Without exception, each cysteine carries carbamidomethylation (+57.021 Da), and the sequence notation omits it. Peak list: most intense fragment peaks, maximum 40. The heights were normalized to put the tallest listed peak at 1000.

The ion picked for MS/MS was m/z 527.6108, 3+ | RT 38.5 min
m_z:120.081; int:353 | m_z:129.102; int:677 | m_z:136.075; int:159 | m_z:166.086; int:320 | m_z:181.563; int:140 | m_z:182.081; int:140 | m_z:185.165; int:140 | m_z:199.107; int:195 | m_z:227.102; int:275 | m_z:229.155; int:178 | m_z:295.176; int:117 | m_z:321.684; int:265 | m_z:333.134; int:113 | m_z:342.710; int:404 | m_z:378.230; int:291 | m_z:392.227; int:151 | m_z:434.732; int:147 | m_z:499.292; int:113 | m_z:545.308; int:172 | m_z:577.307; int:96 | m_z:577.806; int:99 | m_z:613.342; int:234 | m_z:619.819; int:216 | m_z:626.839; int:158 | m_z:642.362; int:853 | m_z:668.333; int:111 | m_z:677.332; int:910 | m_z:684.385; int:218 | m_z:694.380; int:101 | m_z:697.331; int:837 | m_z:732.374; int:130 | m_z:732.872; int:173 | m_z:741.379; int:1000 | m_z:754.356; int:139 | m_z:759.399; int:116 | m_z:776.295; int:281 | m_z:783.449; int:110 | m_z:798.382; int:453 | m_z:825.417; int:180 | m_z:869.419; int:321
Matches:
1. VKDRNVATPRDYF - 0.99
Chemical formula: C70H109N21O21
Mass error: -0.1 ppm
Cleavages seen: 9 of 12
Protein: Glycogen phosphorylase, brain form (PYGB, P11216)
Location: 41-53
Taxon: Homo sapiens
Observed mass: 1579.811 Da
Peak identities: 120.08 [immonium F], 136.08 [immonium Y], 166.09 [y1], 199.11 [internal TP], 392.23 [b7++], 613.34 [b5], 619.82 [y10++], 626.84 [b11++], 668.33 [y11-H2O++], 677.33 [y11++], 697.33 [y5], 732.37 [y12-H2O++], 732.87 [y12-NH3++], 741.38 [y12++], 783.45 [b7], 798.38 [y6], 869.42 [y7]

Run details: The sample was obtained from Homo sapiens. Enzymatic digestion was performed using chymotrypsin. The instrument was Orbitrap Eclipse, and the fragmentation method was HCD.